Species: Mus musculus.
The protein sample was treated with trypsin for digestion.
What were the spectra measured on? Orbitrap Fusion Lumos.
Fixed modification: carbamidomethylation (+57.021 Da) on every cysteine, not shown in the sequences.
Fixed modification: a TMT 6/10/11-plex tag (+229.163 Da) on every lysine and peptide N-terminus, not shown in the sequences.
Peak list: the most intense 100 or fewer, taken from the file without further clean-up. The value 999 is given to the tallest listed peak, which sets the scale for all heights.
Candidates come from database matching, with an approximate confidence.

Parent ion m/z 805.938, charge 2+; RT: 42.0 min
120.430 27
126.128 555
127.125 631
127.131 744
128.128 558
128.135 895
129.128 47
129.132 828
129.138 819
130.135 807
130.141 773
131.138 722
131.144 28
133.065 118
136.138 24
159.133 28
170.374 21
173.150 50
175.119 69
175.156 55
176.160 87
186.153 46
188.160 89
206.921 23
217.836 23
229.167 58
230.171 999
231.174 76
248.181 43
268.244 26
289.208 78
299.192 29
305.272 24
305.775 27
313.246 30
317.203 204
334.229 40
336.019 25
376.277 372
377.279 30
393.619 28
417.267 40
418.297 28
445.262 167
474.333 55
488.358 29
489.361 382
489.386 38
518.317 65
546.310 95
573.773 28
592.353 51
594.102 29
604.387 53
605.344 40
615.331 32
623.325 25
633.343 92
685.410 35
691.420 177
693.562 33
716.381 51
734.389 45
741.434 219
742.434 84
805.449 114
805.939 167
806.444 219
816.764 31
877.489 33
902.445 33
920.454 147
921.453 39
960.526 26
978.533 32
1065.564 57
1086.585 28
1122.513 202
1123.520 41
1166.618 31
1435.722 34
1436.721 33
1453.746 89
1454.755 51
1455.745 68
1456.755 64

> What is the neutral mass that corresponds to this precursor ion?
From (m/z − 1.00728) × 2 we get 1609.861 Da.

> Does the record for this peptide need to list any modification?
No modifications to list.

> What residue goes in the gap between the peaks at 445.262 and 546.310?
Taking the difference yields 101.048, in agreement with threonine (T), residue mass 101.048.

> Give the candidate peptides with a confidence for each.
SQTSTADSDLK
Probability: 0.99

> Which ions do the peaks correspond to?
cleaved tag 230.171, reporter ion 128.135, reporter ion 129.132, reporter ion 129.138, reporter ion 130.135, reporter ion 130.141, reporter ion 127.131, reporter ion 131.138, reporter ion 127.125, reporter ion 128.128, reporter ion 126.128, y2+ 489.361, y1+ 376.277, precursor++ iso1 806.444, b1+ 317.203, b9+ 1122.513, y4+ 691.420, precursor++ 805.939, b2+ 445.262, b7+ 920.454, b3+ 546.310, b4+ 633.343, a1+ 289.208, cleaved tag iso1 231.174, a3+ 518.317, y8+ 1065.564, y3+ 604.387, b5-H2O+ 716.381, reporter ion 129.128, b5+ 734.389, b9+ iso1 1123.520, a2+ 417.267, a4+ 605.344, b7+ iso1 921.453, y6+ 877.489, b7-H2O+ 902.445, y7+ 978.533, b4-H2O+ 615.331, y9+ 1166.618, y1+ iso1 377.279, reporter ion 131.144, y7-H2O+ 960.526

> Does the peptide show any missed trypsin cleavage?
Zero.